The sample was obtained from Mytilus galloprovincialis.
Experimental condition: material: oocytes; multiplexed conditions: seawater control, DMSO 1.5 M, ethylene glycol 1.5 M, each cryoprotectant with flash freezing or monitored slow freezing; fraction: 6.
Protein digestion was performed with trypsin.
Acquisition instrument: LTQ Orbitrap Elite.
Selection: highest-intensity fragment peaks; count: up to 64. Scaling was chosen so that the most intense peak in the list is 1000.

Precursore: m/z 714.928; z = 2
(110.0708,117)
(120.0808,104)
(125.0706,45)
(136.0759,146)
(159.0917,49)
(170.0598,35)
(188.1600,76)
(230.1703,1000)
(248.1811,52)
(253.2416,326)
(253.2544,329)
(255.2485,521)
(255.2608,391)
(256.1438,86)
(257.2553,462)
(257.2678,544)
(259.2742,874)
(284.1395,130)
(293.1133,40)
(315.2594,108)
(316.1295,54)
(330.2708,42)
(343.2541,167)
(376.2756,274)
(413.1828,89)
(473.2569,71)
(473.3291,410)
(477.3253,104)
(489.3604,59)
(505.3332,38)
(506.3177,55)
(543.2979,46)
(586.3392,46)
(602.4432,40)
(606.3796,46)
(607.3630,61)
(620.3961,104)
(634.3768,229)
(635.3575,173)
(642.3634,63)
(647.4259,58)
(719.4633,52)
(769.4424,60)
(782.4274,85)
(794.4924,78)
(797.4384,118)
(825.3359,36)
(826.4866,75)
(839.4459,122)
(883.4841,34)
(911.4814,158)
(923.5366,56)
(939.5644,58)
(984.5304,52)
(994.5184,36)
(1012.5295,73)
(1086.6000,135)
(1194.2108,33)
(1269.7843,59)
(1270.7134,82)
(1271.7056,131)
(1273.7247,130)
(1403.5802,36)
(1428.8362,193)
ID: (tmt)-LYEFGLTK(tmt) 99%
PTMs: a TMT 6/10/11-plex tag on the N-terminus and a TMT 6/10/11-plex tag on K8
Intensity explained: 29%
Bond coverage: 7 of 7
Protein match: Alkylhydroperoxidase (MGAL_10B065192, A0A8B6CM26)
Residues: 38-45
Protein's organism: Mytilus galloprovincialis
Measured neutral mass: 1427.841 Da
Stretches of unproven order: none
Fragment assignments:
m/z 376.2756: y1+
m/z 477.3253: y2+
m/z 647.4259: y4+
m/z 794.4924: y5+
m/z 923.5366: y6+
m/z 1086.6000: y7+
m/z 343.2541: b1+
m/z 506.3177: b2+
m/z 635.3575: b3+
m/z 782.4274: b4+
m/z 839.4459: b5+
m/z 315.2594: a1+
m/z 607.3630: a3+
m/z 120.0808: immonium F
m/z 136.0759: immonium Y
m/z 230.1703: intact tag